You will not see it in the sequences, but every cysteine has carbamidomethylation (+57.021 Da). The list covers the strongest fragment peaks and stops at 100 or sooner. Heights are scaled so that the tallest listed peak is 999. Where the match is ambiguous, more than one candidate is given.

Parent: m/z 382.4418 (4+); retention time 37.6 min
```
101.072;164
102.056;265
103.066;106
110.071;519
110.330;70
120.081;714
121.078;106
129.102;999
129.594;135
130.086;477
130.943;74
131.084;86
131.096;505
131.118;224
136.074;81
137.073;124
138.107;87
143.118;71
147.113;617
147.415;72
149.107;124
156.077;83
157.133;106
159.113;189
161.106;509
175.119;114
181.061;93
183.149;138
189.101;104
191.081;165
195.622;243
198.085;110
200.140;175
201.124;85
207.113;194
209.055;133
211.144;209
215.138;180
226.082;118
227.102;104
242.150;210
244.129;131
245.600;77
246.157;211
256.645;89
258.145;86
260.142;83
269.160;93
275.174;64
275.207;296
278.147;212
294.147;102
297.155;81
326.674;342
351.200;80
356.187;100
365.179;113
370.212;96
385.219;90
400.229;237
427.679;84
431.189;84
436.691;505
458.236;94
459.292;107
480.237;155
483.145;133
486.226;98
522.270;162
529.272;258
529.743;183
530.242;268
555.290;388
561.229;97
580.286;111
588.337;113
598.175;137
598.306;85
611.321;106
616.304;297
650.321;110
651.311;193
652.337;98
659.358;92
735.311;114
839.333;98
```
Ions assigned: y1 +K (147.11), y2 +K (275.21), y2^2+ (138.11), y3^2+ +D (195.62), y6 +DDD (735.31), y7^2+ +H (436.69), y8^2+ +V (486.23), y9^2+ +S (529.74), b2 +IQ (242.15), b3 +N (356.19), y1-H2O (129.10), y1-NH3 (130.09), y2-NH3^2+ (129.59), y4-H2O^2+ (244.13), internal HDDD (483.15), Imm-Q (101.07), Imm-H (110.07)
Suggested sequence: IQNLSVHDDDDKK
Match probability: 99%
Also possible: -
Modified residues: none; Formula: C63H103N19O25; Calculated monoisotopic mass: 1525.7372 Da; Mass error: +0.6 ppm; Backbone bonds with an ion: 9 of 12; Taxon: Physcomitrium patens; Stretches of unproven order: I1-Q2

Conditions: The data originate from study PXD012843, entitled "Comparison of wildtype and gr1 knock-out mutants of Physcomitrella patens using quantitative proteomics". The analysed material came from Physcomitrium patens. Sample details: material: protonema; treatment: high light; time: 1 h; mixed genotypes: wild type background (plastid roGFP2 sensor line) and gr1 knockout. The sample was digested using trypsin. Fragmentation: HCD; instrument: Q Exactive.